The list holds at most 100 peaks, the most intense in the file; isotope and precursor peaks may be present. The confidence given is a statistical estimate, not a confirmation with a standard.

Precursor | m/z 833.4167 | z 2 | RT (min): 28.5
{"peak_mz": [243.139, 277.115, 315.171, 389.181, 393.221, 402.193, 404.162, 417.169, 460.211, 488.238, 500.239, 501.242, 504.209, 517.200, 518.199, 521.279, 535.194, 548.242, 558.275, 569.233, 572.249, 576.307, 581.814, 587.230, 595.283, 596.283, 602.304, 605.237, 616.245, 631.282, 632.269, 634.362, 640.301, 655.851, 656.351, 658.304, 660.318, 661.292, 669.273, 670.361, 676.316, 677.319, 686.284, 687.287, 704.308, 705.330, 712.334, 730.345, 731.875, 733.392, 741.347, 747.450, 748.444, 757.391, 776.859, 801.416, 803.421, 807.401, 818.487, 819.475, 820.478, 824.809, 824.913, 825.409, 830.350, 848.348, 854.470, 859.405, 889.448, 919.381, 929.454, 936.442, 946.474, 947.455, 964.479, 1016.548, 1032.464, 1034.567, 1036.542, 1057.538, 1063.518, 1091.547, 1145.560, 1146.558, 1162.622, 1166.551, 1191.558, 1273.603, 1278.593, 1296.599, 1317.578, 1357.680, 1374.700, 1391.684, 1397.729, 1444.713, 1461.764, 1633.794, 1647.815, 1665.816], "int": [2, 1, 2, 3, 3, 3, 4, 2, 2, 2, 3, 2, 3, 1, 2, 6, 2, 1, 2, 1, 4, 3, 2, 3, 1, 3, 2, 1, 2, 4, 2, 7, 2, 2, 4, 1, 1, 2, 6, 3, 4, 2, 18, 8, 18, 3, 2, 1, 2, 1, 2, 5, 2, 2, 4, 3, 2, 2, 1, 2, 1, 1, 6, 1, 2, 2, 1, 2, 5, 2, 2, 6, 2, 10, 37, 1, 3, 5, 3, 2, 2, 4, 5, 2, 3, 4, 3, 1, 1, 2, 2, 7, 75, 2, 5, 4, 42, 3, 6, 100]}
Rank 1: GFSPDQSEAILQVM[+15.9949]K - 99%
Matched intensity: 47%
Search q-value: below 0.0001
Observed mass: 1664.819 Da
Residues the ladder does not order: G1-S3, S7-E8, V13-K15
Fragment annotation:
| m/z | ion |
|---|---|
| 389.181 | b4 |
| 393.221 | y3 |
| 504.209 | b5 |
| 521.279 | y4 |
| 581.814 | y10^2+ |
| 632.269 | b6 |
| 634.362 | y5 |
| 747.450 | y6 |
| 801.416 | prec-64^2+ |
| 818.487 | y7 |
| 824.913 | prec-17^2+ |
| 825.409 | prec-17^2+ isotope |
| 830.350 | b8-18 |
| 848.348 | b8 |
| 919.381 | b9 |
| 1016.548 | y9-18 |
| 1032.464 | b10 |
| 1034.567 | y9 |
| 1145.560 | b11 |
| 1146.558 | b11 isotope |
| 1162.622 | y10 |
| 1273.603 | b12 |
| 1357.680 | y12-17 |
| 1374.700 | y12 |
| 1397.729 | y13-64 |
| 1444.713 | y13-17 |
| 1665.816 | prec |

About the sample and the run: organism=Phytophthora nicotianae. Sample conditions: material: zoospore flagella membrane fraction; time: zoospore stage; medium: V8 liquid medium, then 2% water agar for 7 days, zoospores released in water; extract: membrane-enriched (Mem-PER), SDS-PAGE gel band in-gel tryptic digest. The enzyme used for digestion was trypsin. Instrument used: timsTOF Pro.